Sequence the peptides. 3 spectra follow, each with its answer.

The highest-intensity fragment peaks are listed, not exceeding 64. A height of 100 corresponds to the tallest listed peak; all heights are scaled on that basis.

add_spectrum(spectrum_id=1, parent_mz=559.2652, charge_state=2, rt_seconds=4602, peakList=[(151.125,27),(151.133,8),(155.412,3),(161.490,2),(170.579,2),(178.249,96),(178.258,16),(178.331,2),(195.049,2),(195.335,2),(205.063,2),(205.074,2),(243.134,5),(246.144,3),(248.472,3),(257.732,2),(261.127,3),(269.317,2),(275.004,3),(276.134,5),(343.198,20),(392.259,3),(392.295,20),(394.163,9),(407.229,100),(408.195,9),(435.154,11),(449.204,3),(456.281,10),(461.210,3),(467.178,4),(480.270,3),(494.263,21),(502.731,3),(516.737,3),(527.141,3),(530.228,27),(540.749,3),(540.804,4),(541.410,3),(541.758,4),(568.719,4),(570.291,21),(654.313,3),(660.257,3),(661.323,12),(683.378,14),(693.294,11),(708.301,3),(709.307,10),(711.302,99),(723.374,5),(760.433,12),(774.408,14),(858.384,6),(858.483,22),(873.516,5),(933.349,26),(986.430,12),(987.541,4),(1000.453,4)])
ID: GM(+15.99)TELYFQL
Chance of being right: 0.99
Backbone bonds with an ion: 5 of 8
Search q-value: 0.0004
Protein: DNA-dependent protein kinase catalytic subunit (PRKDC, P78527)
Fragment ions: y3 at 407.229, y4 at 570.291, y5 at 683.378, b2 at 205.063, b4 at 435.154, b6 at 711.302, b8 at 986.430, y2-NH3 at 243.134, b5-H2O at 530.228, b6-H2O at 693.294, int. FQ at 276.134

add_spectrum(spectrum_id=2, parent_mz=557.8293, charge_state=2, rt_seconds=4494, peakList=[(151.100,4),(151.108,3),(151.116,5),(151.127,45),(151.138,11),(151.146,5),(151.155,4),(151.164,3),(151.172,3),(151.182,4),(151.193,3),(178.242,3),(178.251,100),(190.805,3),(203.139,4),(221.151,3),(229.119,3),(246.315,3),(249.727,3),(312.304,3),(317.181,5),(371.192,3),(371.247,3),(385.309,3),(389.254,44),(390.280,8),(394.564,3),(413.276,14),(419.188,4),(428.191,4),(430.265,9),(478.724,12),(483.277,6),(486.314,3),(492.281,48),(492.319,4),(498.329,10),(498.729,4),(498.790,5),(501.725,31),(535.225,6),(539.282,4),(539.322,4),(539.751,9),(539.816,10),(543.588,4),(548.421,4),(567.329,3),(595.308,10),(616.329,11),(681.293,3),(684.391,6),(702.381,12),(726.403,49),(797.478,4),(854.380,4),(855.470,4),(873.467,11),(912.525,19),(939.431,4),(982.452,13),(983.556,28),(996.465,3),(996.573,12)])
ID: KLFPDTPLAL
Chance of being right: 0.99
Backbone bonds with an ion: 5 of 9
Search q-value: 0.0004
Protein: Interleukin enhancer-binding factor 3 (ILF3, Q12906)
Fragment ions: y2 at 203.139, y4 at 413.276, y7 at 726.403, y8 at 873.467, b3 at 389.254, b6 at 702.381, b8 at 912.525, b9 at 983.556, b9++ at 492.281, b3-H2O at 371.247, b9-H2O++ at 483.277, int. PDTPLA at 595.308
Further peaks fit a co-eluting peptide: VLATIGELAQV (2+), giving y3 at 317.181, y4 at 430.265, b5 at 498.329, y6 at 616.329, b7 at 684.391, b8 at 797.478, b10 at 996.573

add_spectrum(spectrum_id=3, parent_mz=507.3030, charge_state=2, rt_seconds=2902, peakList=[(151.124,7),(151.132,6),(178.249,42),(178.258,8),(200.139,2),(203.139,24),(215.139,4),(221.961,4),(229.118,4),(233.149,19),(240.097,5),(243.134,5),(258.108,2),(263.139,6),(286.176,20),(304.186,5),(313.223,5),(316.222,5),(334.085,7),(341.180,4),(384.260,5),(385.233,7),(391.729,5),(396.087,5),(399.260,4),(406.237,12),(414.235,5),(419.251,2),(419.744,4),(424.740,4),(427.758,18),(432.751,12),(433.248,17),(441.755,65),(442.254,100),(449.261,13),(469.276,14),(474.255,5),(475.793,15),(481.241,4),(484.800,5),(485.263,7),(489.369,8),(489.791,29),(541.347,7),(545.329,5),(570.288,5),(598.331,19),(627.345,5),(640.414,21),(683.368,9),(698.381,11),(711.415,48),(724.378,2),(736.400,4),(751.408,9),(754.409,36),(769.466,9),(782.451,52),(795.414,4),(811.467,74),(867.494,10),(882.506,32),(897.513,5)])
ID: KPSGVSAALAL
Chance of being right: 0.99
Backbone bonds with an ion: 5 of 10
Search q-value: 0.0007
Protein: Ribosomal RNA-processing protein 7 homolog A (RRP7A, Q9Y3A4)
Fragment ions: y2 at 203.139, y3 at 316.222, y6 at 545.329, b5 at 469.276, b7 at 627.345, b8 at 698.381, b9 at 811.467, b9++ at 406.237, b10 at 882.506, b10++ at 441.755, y10-H2O at 867.494, b8-NH3++ at 341.180, b10-H2O++ at 432.751

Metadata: The biological material was derived from Homo sapiens. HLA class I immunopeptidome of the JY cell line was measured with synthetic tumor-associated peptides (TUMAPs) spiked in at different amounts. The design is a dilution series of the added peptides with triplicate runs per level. Conditions of this sample: strain: JY cell line. Was there a digestion step? No, the peptides were measured without protease treatment. Fragmentation was done with CID.